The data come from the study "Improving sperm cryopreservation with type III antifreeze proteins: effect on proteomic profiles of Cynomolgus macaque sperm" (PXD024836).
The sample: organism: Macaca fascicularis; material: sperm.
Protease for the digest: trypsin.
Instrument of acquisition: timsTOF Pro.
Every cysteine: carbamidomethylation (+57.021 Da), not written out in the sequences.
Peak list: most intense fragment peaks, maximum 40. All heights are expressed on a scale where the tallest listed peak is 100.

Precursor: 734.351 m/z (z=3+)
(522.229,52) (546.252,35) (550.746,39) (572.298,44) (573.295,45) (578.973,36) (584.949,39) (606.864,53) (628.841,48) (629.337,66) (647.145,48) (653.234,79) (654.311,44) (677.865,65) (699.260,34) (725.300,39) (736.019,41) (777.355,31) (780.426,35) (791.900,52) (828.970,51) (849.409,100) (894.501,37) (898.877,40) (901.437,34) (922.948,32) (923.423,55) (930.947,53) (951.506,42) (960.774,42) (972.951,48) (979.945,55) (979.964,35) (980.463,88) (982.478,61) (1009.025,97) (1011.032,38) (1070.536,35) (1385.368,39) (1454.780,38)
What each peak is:
849.409 → y14^2+
629.337 → y10^2+ isotope
791.900 → y13^2+
628.841 → y10^2+
572.298 → y9^2+
979.964 → y16^2+
922.948 → y15^2+
777.355 → y6
Ranking:
1) EINFDDNPLLRPPMEICK	0.90
Modifications: only the fixed ones
Molecular formula: C96H153N25O30S2
Monoisotopic mass: 2200.0657 Da
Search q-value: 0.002
Precursor neutral mass: 2200.031 Da
Order taken from the database: E1-I2, D6-P8, L10-P12, P13-K18